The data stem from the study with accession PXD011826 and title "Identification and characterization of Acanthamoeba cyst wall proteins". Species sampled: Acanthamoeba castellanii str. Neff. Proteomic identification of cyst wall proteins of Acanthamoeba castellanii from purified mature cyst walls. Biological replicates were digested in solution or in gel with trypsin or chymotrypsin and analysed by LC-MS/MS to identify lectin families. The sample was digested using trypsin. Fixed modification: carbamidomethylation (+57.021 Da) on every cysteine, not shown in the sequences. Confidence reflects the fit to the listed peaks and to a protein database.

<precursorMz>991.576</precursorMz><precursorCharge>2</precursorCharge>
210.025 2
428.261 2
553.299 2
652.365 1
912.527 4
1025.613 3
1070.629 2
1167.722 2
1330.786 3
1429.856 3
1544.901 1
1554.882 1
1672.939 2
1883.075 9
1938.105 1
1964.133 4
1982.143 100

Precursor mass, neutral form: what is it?
Computed: 1981.137 Da. Method: (m/z − 1.00728) × 2.

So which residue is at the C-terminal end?
R, arginine.

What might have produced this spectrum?
VPLQDVYK[Methyl]IGGIGTVPVGR (confidence 0.90)

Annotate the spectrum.
y(4) = 428.261 | b(5) = 553.299 | b(6) = 652.365 | y(10) = 912.527 | y(11) = 1025.613 | b(9) = 1070.629 | y(12) = 1167.722 | y(13) = 1330.786 | y(14) = 1429.856 | b(15) = 1554.882 | y(16) = 1672.939 | y(18) = 1883.075 | prec = 1982.143

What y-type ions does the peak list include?
y4, y10, y11, y12, y13, y14, y16 and y18.

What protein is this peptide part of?
Translation elongation factor EF1, subunit alpha, putative (ACA1_132830, L8GVT1), residues 240 to 258 (not unique: other genes encoding it, 1).

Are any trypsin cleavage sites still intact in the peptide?
None present.